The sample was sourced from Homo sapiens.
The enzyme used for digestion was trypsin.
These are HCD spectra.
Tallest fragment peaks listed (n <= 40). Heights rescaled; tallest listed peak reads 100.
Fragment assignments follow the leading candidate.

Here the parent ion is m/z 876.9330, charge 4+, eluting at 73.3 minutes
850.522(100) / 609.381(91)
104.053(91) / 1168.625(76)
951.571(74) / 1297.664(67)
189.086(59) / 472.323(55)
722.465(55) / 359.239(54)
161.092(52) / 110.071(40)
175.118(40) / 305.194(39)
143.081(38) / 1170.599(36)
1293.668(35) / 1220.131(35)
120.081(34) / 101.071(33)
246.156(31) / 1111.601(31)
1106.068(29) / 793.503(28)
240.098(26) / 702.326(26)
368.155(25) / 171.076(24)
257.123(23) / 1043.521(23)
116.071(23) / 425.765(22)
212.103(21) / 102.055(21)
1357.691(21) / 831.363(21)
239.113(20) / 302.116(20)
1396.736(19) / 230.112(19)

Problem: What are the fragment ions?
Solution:
* 175.118 = y1
* 246.156 = y2
* 359.239 = y3
* 472.323 = y4
* 609.381 = y5
* 305.194 = y5^2
* 722.465 = y6
* 793.503 = y7
* 850.522 = y8
* 425.765 = y8^2
* 951.571 = y9
* 1111.601 = y10
* 1168.625 = y11
* 1297.664 = y12
* 1396.736 = y13
* 1106.068 = y20^2
* 1170.599 = y21^2
* 1220.131 = y22^2
* 1293.668 = y23^2
* 1357.691 = y24^2
* 1043.521 = y28^3
* 189.086 = b2
* 171.076 = b2-18
* 302.116 = b3-18
* 161.092 = a2
* 212.103 = internal TQ-18
* 230.112 = internal TQ
* 257.123 = internal QQ
* 101.071 = imm(Q)
* 102.055 = imm(E)
* 104.053 = imm(M)
* 110.071 = imm(H)
* 120.081 = imm(F)

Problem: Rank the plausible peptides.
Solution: TSMGGTQQQFVEGVRMEEIVEGC(+57.02)TGALHILAR
Reliability: 0.99